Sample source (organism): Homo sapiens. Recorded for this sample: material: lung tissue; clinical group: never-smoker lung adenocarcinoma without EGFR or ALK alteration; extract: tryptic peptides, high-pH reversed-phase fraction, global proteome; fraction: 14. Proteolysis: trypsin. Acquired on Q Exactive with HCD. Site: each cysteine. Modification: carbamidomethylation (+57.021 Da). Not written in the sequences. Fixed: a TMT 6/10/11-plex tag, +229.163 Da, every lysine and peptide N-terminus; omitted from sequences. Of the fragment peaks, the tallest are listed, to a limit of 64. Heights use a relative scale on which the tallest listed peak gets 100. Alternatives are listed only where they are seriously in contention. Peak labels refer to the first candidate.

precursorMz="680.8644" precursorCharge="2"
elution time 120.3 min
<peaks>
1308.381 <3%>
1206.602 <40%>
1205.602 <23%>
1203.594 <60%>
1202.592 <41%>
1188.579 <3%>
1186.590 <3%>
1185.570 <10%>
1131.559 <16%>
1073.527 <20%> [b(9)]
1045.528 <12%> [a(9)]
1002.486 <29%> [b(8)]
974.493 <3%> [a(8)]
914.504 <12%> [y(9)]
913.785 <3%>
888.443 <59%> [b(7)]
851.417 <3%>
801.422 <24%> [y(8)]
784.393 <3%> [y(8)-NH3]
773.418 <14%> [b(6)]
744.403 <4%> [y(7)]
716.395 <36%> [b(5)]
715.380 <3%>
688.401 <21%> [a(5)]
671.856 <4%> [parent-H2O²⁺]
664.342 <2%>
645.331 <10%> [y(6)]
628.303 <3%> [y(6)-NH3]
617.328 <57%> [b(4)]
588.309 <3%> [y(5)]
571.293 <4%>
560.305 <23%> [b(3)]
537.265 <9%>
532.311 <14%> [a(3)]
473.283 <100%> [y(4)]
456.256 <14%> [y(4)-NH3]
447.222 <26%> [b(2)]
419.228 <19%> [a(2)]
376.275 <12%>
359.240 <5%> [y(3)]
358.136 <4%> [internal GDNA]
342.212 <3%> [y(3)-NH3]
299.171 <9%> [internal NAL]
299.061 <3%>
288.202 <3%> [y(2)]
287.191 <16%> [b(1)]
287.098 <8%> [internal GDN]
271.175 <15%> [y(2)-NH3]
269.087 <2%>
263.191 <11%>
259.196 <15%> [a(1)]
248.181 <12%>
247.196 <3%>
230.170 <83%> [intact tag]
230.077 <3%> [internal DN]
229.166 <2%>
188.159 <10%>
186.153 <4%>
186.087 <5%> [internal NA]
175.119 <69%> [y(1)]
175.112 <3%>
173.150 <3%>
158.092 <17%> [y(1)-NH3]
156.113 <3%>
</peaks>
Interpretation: GCLGVGDNALR
Confidence: secure, 99%
Other contenders: -
Mods: only the fixed ones | Elemental formula: C53[13C]4H98N17[15N]O18S | Calculated monoisotopic mass: 1359.7132 Da | Precursor mass error: +0.8 ppm | Cleavages seen: 10 of 10 | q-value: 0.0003 | Source protein: F-box/LRR-repeat protein 20 (FBXL20, Q96IG2) | Measured neutral mass: 1359.714 Da